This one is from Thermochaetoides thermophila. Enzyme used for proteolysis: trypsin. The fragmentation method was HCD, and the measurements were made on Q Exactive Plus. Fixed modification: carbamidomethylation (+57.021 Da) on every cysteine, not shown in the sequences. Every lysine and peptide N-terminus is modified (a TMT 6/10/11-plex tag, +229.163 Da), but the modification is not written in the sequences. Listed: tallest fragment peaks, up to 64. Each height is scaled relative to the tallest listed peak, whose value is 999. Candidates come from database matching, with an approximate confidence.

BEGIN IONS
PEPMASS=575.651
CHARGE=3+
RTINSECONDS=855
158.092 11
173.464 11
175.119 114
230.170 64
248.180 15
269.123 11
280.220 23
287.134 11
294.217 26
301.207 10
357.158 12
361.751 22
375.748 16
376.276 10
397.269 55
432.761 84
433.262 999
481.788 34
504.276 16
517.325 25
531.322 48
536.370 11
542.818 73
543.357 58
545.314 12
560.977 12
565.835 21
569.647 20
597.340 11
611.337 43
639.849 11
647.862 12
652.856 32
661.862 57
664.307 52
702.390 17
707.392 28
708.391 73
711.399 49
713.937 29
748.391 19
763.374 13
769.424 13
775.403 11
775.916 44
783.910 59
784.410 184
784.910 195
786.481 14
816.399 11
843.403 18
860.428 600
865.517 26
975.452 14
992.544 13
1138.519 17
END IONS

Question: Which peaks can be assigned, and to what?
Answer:
y1	175.119
y4	504.276
y5	664.307
y6	763.374
y7	860.428
y8	975.452
y9	1138.519
b1++	294.217
b2++	375.748
b3	865.517
b3++	433.262
b4++	481.788
b5++	531.322
b6++	611.337
b7++	661.862
b8++	711.399
b9++	775.916
y1-NH3	158.092
y2-NH3	287.134
y7-NH3	843.403
b7-H2O++	652.856
b8-H2O++	702.390
precursor-H2O+++	569.647
PVC internal	357.158
whole tag	230.170

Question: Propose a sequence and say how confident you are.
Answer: KYDPVCTVER
Conf.: 0.99

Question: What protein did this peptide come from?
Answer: Uncharacterized protein (CTHT_0045800, G0S9G5, Chaetomium thermophilum), residues 54 to 63.

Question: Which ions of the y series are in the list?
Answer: y1, y4, y5, y6, y7, y8 and y9.

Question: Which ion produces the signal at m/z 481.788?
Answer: Peak m/z 481.788 -> b4++: the first 4 residues (KYDP), charge 2+.

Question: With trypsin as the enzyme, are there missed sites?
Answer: Number missed: 1, directly after K1.